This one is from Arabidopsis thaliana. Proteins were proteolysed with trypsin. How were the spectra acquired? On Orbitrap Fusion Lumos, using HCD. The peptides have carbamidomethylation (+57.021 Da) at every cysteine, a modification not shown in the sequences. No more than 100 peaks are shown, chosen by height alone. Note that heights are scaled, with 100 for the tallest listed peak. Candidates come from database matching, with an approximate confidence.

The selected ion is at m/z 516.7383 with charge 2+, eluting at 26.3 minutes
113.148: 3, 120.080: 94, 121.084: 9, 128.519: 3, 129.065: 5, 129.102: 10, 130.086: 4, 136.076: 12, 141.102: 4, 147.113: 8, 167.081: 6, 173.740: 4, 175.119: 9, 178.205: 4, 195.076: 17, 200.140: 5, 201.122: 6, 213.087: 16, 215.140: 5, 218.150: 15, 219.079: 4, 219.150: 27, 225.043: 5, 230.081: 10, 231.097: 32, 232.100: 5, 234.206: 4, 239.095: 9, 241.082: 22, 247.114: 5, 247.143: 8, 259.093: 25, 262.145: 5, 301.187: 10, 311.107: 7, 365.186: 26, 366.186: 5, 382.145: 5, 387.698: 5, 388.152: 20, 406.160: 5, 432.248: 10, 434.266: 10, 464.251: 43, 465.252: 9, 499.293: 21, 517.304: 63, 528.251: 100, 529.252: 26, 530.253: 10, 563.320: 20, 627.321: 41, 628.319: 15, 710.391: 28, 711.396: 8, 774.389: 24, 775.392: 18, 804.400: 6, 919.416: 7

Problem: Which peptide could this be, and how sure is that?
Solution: EEFVYM(+15.99)AK
Probability: 0.99
Not ruled out: n/a

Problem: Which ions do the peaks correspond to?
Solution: 120.080: immonium F; 121.084: immonium F M+1; 129.102: y1-H2O; 130.086: y1-NH3; 136.076: immonium Y; 147.113: y1; 200.140: y2-H2O; 201.122: y2-NH3; 218.150: y2; 219.079: M(+15.99)A internal; 219.150: FV-CO internal; 231.097: a2; 232.100: a2 M+1; 241.082: b2-H2O; 247.143: FV internal; 259.093: b2; 301.187: y3-CH4SO; 311.107: YM(+15.99) internal; 365.186: y3; 366.186: y3 M+1; 382.145: YM(+15.99)A internal; 387.698: y6++; 388.152: b3-H2O; 406.160: b3; 464.251: y4-CH4SO; 465.252: y4-CH4SO M+1; 528.251: y4; 529.252: y4 M+1; 530.253: y4 M+2; 563.320: y5-CH4SO; 627.321: y5; 628.319: y5 M+1; 710.391: y6-CH4SO; 711.396: y6-CH4SO M+1; 774.389: y6; 775.392: y6 M+1